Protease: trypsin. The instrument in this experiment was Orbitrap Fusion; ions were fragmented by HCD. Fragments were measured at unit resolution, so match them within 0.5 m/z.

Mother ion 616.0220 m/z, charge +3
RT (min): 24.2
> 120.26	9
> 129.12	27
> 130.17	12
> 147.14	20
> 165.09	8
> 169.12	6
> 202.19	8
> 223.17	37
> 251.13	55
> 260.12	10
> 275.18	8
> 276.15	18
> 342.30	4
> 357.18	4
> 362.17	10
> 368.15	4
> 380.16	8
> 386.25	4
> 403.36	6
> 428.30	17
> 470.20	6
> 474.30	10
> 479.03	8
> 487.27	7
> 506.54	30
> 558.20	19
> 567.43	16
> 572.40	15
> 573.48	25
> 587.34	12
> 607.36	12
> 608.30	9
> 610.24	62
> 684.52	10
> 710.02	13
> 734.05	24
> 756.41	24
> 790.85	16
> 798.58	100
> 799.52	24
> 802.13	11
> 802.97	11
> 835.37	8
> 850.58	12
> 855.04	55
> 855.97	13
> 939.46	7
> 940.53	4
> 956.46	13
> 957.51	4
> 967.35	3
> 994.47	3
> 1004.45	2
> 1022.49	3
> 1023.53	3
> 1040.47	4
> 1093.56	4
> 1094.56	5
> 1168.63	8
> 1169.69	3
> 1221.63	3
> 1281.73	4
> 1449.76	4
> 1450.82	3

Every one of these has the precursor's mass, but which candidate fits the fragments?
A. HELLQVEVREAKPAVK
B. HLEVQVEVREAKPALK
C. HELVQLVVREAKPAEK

B, that is, HLEVQVEVREAKPALK. Totals of matched b and y ions: 7 for A, 18 for B and 12 for C.

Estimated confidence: near certain, 99%
Peak annotations:
| m/z | ion |
|---|---|
| 129.12 | y1-H2O |
| 147.14 | y1 |
| 223.17 | a2 |
| 251.13 | b2 |
| 260.12 | y2 |
| 362.17 | b3-H2O |
| 380.16 | b3 |
| 428.30 | y4 |
| 506.54 | y9++ |
| 567.43 | b15+++ |
| 607.36 | b5 |
| 684.52 | y12++ |
| 710.02 | b12++ |
| 734.05 | y13++ |
| 756.41 | y7 |
| 798.58 | y14++ |
| 835.37 | b7 |
| 850.58 | b15++ |
| 855.04 | y15++ |